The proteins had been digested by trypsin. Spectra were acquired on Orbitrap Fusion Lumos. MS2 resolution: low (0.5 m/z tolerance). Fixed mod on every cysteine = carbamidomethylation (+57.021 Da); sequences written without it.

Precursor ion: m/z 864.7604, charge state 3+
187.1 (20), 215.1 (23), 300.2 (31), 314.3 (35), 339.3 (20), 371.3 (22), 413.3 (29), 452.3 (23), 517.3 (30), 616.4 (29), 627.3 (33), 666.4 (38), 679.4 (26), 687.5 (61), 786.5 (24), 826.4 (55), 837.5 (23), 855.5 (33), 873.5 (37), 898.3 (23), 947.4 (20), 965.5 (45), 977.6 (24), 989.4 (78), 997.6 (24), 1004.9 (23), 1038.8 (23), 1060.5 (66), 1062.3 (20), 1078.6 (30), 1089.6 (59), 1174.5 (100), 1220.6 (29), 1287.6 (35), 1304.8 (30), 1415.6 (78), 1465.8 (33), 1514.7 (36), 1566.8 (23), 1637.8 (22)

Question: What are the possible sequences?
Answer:
1. DALAQQPLQIVGAINAYCGMMAEK, 0.99

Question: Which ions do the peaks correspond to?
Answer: y10 (1174.5), y13 (1415.6), y8 (989.4), y9 (1060.5), y7 (826.4), b9 (965.5), y6 (666.4), y14 (1514.7), y11 (1287.6), b6^2 (314.3), b6 (627.3), b3 (300.2), b10 (1078.6), b8 (837.5), y19-H2O^2 (1038.8), b4 (371.3), b2 (187.1)

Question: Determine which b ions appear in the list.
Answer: b2, b3, b4, b6, b8, b9 and b10.